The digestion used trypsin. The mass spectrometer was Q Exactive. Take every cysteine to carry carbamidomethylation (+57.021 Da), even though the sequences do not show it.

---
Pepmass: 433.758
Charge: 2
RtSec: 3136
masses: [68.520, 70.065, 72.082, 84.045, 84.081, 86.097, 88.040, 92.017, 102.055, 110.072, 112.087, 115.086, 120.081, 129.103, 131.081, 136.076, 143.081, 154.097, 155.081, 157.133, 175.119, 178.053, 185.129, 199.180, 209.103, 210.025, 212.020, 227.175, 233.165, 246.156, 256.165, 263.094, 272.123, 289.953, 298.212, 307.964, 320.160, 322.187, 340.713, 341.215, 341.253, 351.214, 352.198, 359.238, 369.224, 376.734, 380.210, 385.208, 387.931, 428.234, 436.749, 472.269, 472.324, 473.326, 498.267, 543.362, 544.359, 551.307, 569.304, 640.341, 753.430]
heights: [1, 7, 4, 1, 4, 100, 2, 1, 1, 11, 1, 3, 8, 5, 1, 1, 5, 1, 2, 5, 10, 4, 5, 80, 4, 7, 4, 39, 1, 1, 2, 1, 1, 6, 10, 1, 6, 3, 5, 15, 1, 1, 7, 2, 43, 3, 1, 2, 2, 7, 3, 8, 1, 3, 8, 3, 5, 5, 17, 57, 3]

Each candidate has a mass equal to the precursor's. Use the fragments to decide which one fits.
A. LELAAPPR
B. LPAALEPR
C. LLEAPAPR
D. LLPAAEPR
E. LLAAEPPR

LLAAEPPR, candidate E.

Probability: 0.99
Explained peaks: y1 175.119, y3 369.224, y4 498.267, y5 569.304, y6 640.341, y7 753.430, b2 227.175, b3 298.212, y3-H2O 351.214, y3-NH3 352.198, a2 199.180, internal AA-CO 115.086, internal AA 143.081, internal LA-CO 157.133, internal LA 185.129, internal LAA 256.165, internal AAE 272.123, internal LAAE 385.208, immonium P 70.065, immonium E-H2O 84.045, immonium L/I 86.097, immonium E 102.055, immonium R-NH3 112.087